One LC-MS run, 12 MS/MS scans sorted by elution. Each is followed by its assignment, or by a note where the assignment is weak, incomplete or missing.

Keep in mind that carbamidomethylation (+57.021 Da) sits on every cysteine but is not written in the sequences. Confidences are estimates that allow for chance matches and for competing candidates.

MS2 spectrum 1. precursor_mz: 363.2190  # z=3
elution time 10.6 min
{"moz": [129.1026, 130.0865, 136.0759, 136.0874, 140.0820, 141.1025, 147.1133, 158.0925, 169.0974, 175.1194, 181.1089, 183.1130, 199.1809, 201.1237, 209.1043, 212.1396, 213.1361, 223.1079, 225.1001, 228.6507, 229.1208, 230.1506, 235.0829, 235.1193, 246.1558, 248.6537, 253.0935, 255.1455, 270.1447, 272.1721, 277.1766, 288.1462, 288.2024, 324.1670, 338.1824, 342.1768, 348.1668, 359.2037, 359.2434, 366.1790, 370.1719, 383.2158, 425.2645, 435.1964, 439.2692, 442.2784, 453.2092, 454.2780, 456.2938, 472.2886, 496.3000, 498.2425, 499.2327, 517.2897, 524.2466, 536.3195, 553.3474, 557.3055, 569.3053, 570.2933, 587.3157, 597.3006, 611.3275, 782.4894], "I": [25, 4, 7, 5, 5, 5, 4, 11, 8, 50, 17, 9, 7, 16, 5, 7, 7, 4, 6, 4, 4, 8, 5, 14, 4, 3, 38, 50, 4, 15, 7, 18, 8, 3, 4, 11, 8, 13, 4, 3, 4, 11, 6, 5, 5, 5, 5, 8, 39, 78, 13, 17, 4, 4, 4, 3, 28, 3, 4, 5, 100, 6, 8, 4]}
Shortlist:
#1 HPATKPPLAR, firm
Monoisotopic mass: 1086.6298 Da
Annotation: 158.0925 y1-NH3; 175.1194 y1; 228.6507 y4²⁺; 235.1193 b2; 246.1558 y2; 270.1447 int PAT; 277.1766 y5²⁺; 288.1462 b3-H2O; 359.2434 y3; 439.2692 y4-NH3; 456.2938 y4; 517.2897 b5-H2O; 536.3195 y5-NH3; 553.3474 y5; 782.4894 y7

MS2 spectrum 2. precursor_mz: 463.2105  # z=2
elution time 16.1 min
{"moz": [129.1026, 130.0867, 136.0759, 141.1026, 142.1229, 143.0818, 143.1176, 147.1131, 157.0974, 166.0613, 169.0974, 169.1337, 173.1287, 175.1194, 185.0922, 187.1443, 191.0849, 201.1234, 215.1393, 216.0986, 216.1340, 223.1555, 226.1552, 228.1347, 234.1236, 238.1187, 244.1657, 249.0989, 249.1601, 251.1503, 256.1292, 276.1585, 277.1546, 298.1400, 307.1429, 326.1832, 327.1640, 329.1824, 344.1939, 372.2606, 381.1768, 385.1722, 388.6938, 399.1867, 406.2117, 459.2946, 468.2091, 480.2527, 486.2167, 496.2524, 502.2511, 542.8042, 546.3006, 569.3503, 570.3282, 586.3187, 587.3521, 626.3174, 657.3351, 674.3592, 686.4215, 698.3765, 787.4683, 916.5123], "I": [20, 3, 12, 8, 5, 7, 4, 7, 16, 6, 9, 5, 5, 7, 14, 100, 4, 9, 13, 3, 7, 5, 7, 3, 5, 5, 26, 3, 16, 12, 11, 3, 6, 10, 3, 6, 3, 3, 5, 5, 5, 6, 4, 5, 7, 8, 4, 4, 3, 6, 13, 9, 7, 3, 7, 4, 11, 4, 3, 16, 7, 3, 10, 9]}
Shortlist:
#1 SMQLM[Oxidation]GDK, tentative
#2 SM[Oxidation]QLMGDK, speculative
The fragments leave the site open.
Annotation (top candidate): 129.1026 y1-H2O; 130.0867 y1-NH3; 147.1131 y1; 191.0849 a2

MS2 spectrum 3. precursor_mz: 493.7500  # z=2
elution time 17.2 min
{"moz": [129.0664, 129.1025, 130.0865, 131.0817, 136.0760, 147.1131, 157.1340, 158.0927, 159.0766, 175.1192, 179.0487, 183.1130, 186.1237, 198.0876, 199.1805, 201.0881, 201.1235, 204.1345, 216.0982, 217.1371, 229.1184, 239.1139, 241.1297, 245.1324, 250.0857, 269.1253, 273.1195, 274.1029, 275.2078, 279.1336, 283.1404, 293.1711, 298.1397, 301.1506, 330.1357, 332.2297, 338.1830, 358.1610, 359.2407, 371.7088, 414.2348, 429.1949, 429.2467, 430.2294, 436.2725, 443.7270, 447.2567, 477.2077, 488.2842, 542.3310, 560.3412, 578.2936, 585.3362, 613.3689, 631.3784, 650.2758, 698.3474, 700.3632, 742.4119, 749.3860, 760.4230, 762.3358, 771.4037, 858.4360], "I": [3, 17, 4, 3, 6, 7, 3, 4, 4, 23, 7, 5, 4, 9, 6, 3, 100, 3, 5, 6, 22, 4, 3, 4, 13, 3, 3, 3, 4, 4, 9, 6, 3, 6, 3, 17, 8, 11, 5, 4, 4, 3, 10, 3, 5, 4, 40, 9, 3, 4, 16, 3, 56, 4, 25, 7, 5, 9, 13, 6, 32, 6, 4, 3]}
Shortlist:
#1 AGSADPEAIR, firm
Monoisotopic mass: 985.4829 Da
Annotation: 129.0664 b2; 158.0927 y1-NH3; 175.1192 y1; 198.0876 b3-H2O; 216.0982 b3; 269.1253 b4-H2O; 274.1029 int SAD; 293.1711 y5²⁺; 298.1397 int PEA; 359.2407 y3; 488.2842 y4; 585.3362 y5; 700.3632 y6; 771.4037 y7; 858.4360 y8

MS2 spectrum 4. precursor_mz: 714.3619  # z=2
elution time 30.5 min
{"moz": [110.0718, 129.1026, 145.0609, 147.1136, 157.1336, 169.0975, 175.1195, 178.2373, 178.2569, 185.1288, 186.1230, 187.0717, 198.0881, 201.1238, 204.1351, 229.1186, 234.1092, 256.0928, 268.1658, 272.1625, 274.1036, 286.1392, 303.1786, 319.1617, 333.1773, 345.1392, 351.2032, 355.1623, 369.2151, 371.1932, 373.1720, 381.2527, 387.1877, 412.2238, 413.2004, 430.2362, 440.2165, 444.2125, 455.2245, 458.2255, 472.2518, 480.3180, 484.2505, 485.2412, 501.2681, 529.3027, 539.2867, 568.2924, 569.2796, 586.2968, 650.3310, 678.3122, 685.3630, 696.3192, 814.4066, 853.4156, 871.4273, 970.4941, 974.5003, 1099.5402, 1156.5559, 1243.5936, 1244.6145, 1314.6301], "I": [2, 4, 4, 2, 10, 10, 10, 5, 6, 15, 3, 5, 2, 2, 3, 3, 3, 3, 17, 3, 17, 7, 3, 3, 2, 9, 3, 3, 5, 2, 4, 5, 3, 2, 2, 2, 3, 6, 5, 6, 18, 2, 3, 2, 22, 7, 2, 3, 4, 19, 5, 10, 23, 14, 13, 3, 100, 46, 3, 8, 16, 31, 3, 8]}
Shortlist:
#1 IASGEVGEVNPAER, firm
Monoisotopic mass: 1426.7052 Da
Annotation: 145.0609 int SG; 157.1336 a2; 169.0975 int PA; 175.1195 y1; 185.1288 b2; 187.0717 int GE; 201.1238 int EV-CO; 229.1186 int EV; 256.0928 int SGE-H2O; 272.1625 b3; 274.1036 int SGE; 286.1392 int GEV; 345.1392 int ASGE; 373.1720 int SGEV; 440.2165 b5-H2O; 455.2245 y4-NH3; 458.2255 b5; 472.2518 y4; 539.2867 b6-H2O; 586.2968 y5; 685.3630 y6; 814.4066 y7; 853.4156 y8-H2O; 871.4273 y8; 970.4941 y9; 1099.5402 y10; 1156.5559 y11; 1243.5936 y12; 1314.6301 y13

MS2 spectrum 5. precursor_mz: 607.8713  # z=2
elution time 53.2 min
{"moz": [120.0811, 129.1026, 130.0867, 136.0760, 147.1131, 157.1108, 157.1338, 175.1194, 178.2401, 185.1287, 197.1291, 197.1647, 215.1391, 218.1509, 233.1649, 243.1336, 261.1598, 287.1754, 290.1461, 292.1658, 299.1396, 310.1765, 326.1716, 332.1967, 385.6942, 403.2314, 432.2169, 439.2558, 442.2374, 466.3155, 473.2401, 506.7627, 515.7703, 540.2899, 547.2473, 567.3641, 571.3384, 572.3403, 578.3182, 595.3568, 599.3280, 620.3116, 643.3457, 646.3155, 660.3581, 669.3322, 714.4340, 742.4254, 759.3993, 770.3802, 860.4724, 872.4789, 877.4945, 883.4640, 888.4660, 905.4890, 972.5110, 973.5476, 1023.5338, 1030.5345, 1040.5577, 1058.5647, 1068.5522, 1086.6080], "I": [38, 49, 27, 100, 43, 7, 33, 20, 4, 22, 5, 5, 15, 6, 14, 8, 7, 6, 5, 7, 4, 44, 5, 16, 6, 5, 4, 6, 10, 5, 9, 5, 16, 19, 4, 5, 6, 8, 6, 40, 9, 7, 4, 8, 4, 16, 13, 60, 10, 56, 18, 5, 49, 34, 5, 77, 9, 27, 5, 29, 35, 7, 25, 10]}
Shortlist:
#1 KLLSLEEAIAK, good
Monoisotopic mass: 1213.7282 Da
Annotation: 129.1026 y1-H2O; 130.0867 y1-NH3; 147.1131 y1; 218.1509 y2; 660.3581 y6; 860.4724 y8; 973.5476 y9
Probably mixed in: RPVLEFYYK, charge 2, m/z 607.83; its peaks: 310.1765 y2; 466.3155 b4; 473.2401 y3; 595.3568 b5; 620.3116 y4; 742.4254 b6; 905.4890 b7; 1058.5647 y8; 1068.5522 b8

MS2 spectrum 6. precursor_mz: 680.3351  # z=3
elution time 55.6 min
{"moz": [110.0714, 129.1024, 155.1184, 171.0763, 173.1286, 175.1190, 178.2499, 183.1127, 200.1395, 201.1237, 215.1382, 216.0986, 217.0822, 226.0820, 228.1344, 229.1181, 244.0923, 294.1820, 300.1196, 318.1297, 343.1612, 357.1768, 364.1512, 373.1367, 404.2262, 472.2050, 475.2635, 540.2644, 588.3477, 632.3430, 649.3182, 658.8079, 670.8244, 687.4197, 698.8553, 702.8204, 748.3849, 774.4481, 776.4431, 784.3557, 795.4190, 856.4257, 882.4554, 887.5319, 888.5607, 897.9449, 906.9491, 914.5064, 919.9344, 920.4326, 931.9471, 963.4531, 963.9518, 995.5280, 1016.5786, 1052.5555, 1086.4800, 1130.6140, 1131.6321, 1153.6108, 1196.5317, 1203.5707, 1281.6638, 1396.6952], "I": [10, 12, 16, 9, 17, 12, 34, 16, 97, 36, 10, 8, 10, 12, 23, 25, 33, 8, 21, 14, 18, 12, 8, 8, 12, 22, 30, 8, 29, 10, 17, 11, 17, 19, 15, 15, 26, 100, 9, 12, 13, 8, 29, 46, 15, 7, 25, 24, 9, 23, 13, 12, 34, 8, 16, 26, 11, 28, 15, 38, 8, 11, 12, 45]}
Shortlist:
#1 ISSAIYHADSM[Oxidation]VVMSHFK, good
Monoisotopic mass: 2037.9652 Da
Annotation: 110.0714 imm. H; 129.1024 y1-H2O; 173.1286 a2; 183.1127 b2-H2O; 201.1237 b2; 294.1820 y2; 649.3182 y5; 670.8244 y12-CH4SO²⁺; 702.8204 y12²⁺; 748.3849 y6; 784.3557 y13²⁺; 919.9344 y16²⁺; 963.4531 y17²⁺; 1196.5317 y10
Probably mixed in: VENEISVLATQR, charge 2, m/z 679.87; its peaks: 175.1190 y1; 229.1181 b2; 343.1612 b3; 404.2262 y3; 472.2050 b4; 475.2635 y4; 588.3477 y5; 687.4197 y6; 774.4481 y7; 887.5319 y8; 1016.5786 y9; 1130.6140 y10

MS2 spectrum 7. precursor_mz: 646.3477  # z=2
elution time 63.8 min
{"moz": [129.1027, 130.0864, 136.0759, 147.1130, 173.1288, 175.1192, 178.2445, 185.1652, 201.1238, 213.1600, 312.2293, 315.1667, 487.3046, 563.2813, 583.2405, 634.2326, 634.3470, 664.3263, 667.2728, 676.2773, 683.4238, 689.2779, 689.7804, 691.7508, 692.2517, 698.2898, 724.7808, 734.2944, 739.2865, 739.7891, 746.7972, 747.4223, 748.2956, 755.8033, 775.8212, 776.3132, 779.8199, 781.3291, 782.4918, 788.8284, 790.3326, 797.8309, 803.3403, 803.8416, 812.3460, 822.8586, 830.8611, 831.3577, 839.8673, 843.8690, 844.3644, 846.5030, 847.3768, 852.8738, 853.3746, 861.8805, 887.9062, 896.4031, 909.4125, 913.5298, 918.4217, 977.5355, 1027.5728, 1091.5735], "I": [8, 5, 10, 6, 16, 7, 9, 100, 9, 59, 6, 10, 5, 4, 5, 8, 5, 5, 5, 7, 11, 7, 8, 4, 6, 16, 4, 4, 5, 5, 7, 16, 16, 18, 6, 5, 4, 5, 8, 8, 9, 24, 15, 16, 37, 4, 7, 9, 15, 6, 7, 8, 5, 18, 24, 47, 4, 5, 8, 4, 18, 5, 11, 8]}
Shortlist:
#1 TVNMVLM[Oxidation]GALAR, good
Monoisotopic mass: 1290.6788 Da
Annotation: 173.1288 a2; 175.1192 y1; 201.1238 b2; 315.1667 b3; 487.3046 y5; 683.4238 y7-CH4SO; 747.4223 y7; 782.4918 y8-CH4SO; 846.5030 y8; 913.5298 y9-CH4SO; 977.5355 y9; 1027.5728 y10-CH4SO; 1091.5735 y10

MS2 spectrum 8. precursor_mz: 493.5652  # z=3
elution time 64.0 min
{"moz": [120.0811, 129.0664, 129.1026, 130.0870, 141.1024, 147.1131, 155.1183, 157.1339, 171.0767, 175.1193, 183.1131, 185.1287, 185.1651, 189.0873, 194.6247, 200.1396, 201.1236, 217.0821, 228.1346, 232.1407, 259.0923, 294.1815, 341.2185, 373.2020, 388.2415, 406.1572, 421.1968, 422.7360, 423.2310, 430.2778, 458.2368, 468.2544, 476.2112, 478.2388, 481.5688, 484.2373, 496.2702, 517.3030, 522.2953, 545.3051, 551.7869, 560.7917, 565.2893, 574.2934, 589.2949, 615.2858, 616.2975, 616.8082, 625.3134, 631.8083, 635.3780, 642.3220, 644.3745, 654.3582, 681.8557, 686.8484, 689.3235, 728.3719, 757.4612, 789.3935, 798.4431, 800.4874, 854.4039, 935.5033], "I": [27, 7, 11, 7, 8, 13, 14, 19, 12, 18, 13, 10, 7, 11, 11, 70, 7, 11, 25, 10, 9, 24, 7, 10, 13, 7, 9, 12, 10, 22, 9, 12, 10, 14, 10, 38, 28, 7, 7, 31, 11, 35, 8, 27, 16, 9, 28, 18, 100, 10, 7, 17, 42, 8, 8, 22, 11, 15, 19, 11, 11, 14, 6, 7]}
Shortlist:
#1 TDDPDHYLVEFK, firm
Monoisotopic mass: 1477.6725 Da
Annotation: 120.0811 imm. F; 129.1026 y1-H2O; 130.0870 y1-NH3; 147.1131 y1; 189.0873 a2; 217.0821 b2; 294.1815 y2; 423.2310 y3; 468.2544 y7²⁺; 522.2953 y4; 565.2893 y9-H2O²⁺; 574.2934 y9²⁺; 631.8083 y10²⁺; 635.3780 y5; 689.3235 y11²⁺; 798.4431 y6; 935.5033 y7

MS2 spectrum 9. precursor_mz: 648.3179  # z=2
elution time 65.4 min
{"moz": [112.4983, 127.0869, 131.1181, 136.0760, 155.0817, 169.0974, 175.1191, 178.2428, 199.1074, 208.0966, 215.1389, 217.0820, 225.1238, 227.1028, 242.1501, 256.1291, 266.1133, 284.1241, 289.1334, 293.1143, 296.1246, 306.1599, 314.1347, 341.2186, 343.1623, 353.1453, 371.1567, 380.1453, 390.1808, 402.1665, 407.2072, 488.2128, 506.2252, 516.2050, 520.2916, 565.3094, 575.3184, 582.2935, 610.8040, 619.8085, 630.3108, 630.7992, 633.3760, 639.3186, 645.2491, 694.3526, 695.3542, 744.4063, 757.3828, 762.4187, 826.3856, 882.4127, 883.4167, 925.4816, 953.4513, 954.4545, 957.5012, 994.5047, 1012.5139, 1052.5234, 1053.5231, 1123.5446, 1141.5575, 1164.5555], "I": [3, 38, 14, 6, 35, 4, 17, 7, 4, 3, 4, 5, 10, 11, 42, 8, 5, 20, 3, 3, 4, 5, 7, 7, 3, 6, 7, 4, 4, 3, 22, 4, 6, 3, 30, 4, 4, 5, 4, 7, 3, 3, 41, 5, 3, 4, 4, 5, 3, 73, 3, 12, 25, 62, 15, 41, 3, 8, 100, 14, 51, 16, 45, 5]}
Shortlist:
#1 GPESYEIITMR, firm
Monoisotopic mass: 1294.6227 Da
Annotation: 127.0869 a2; 136.0760 imm. Y; 155.0817 b2; 175.1191 y1; 199.1074 int PE-CO; 215.1389 int IT; 217.0820 int ES; 227.1028 int PE; 256.1291 a3; 266.1133 b3-H2O; 284.1241 b3; 289.1334 y2-NH3; 293.1143 int YE; 296.1246 int PES-H2O; 306.1599 y2; 314.1347 int PES; 343.1623 a4; 353.1453 b4-H2O; 371.1567 b4; 380.1453 int ESY; 390.1808 y3-NH3; 407.2072 y3; 516.2050 b5-H2O; 520.2916 y4; 610.8040 y10-H2O²⁺; 619.8085 y10²⁺; 633.3760 y5; 639.3186 parent-H2O²⁺; 645.2491 b6-H2O; 744.4063 y6-H2O; 762.4187 y6; 925.4816 y7; 994.5047 y8-H2O; 1012.5139 y8; 1123.5446 y9-H2O; 1141.5575 y9
Probably mixed in: LQVAGMENLYR, charge 2, m/z 647.34; its peaks: 242.1501 b2; 341.2186 b3; 565.3094 y4; 694.3526 y5; 882.4127 y7; 953.4513 y8; 1052.5234 y9

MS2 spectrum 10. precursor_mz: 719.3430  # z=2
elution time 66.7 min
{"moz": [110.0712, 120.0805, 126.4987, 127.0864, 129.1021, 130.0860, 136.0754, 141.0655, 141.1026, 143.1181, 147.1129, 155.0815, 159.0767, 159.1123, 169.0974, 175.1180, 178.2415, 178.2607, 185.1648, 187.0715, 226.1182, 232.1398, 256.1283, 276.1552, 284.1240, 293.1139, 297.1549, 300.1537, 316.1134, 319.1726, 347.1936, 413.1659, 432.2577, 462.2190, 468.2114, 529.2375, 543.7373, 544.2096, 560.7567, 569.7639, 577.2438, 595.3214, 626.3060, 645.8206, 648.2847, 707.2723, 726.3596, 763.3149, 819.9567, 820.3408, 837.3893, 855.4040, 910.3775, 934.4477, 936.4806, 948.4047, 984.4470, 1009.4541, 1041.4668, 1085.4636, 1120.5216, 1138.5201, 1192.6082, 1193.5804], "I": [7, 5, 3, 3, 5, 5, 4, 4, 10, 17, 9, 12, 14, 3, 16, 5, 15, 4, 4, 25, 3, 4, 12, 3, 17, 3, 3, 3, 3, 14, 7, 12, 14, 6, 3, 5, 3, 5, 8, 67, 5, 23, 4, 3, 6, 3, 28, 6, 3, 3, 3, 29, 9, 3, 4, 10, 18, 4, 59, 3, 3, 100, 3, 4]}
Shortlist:
#1 GELPGEEMYLSGR, good
Monoisotopic mass: 1436.6606 Da
Annotation: 127.0864 int PG-CO; 136.0754 imm. Y; 155.0815 int PG; 159.0767 a2; 175.1180 y1; 187.0715 b2; 232.1398 y2; 284.1240 int PGE; 300.1537 b3; 316.1134 int GEE; 319.1726 y3; 413.1659 int PGEE; 432.2577 y4; 544.2096 int PGEEM; 560.7567 y10-H2O²⁺; 569.7639 y10²⁺; 595.3214 y5; 626.3060 y11²⁺; 707.2723 int PGEEMY; 726.3596 y6; 837.3893 y7-H2O; 855.4040 y7; 984.4470 y8; 1041.4668 y9; 1138.5201 y10

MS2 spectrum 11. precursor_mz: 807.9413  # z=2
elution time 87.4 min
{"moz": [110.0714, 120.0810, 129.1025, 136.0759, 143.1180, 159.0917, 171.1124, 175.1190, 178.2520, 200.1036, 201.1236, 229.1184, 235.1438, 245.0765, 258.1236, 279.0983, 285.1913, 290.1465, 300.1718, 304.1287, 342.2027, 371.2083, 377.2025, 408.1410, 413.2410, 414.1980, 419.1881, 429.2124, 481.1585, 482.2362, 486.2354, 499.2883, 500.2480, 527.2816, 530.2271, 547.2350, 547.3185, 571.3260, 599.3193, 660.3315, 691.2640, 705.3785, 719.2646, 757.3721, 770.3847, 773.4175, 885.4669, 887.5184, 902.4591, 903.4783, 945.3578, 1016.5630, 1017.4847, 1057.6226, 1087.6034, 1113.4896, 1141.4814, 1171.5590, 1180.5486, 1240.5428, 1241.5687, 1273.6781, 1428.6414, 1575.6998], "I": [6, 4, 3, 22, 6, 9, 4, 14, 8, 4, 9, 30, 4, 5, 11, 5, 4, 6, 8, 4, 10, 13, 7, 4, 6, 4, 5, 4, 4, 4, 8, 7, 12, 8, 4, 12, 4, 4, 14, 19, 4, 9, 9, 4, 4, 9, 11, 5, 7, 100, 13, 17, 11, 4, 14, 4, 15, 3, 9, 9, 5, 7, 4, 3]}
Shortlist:
#1 VEIWAIPTGTGITEK, firm
Monoisotopic mass: 1613.8665 Da
Annotation: 129.1025 y1-H2O; 143.1180 int GI-CO; 159.0917 imm. W; 171.1124 int GI; 201.1236 a2; 229.1184 b2; 258.1236 int WA; 300.1718 int IW; 342.2027 b3; 371.2083 int IWA; 377.2025 y3; 414.1980 int PTGTG; 429.2124 int EIW; 500.2480 int EIWA; 527.2816 int PTGTGI; 571.3260 a5; 599.3193 b5; 705.3785 y7; 885.4669 y9-H2O; 903.4783 y9; 1016.5630 y10; 1087.6034 y11; 1273.6781 y12

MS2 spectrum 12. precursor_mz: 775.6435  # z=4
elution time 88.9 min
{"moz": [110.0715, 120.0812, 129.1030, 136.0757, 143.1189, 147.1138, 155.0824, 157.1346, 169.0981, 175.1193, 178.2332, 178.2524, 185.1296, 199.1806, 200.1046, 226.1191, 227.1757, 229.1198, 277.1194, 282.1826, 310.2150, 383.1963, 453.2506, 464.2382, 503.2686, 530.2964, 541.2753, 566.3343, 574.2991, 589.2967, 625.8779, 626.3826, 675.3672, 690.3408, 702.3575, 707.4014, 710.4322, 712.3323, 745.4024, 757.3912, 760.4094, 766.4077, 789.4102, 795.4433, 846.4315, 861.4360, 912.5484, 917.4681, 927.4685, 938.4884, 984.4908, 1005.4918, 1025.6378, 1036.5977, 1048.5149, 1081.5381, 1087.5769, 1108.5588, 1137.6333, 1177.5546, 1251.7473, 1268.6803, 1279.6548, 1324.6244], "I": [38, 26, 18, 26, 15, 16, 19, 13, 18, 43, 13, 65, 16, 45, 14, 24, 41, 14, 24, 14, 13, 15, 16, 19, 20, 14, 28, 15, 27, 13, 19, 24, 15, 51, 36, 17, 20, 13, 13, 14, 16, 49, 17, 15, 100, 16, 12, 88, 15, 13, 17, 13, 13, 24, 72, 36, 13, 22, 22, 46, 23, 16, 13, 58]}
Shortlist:
#1 QAALSLLDAGADVIAQHQDTPGPQQAAQER, tentative
Annotation: 110.0715 imm. H; 175.1193 y1; 200.1046 b2; 453.2506 b5-H2O; 464.2382 y8²⁺; 541.2753 y10²⁺; 566.3343 b6-H2O; 574.2991 y5; 702.3575 y6; 927.4685 y8; 984.4908 y9; 1081.5381 y10; 1108.5588 b12-H2O
Probably mixed in: ILFEMAGVSEEVAR, charge 2, m/z 775.89; its peaks: 227.1757 b2; 690.3408 y6; 789.4102 y7; 846.4315 y8; 917.4681 y9; 1048.5149 y10; 1177.5546 y11; 1324.6244 y12

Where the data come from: Material from Moorella thermoacetica ATCC 39073 was analysed. Experimental condition: strain: ATCC 39073. Digested with trypsin. Spectra were recorded on Orbitrap Fusion Lumos using HCD fragmentation.